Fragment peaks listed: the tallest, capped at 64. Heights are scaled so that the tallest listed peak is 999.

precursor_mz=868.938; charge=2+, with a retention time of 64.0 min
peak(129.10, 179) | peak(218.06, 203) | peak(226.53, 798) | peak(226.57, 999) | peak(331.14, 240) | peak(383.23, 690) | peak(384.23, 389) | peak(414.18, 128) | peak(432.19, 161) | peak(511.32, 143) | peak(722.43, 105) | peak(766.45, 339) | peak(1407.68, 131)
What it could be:
1. C(cam)GLTYTFQPGTKPPAV | 90%
Modified residues: carbamidomethylation on C1; Elemental formula: C79H121N19O23S; Theoretical neutral mass: 1735.8603 Da; Intensity explained: 51%; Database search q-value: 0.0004; Order not fixed by the main ion series: C1-G2, Y5-Q8, P9-T11, P13-V16
Fragment matches:
218.06 b2
331.14 b3
383.23 y4
384.23 internal PGTK
414.18 b4-H2O
432.19 b4
511.32 y5
766.45 y8

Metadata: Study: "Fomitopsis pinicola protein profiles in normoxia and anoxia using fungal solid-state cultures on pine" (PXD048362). The sample is from Fomitopsis pinicola. Protease for the digest: trypsin. Measurements were performed with Orbitrap Exploris 480 as the instrument.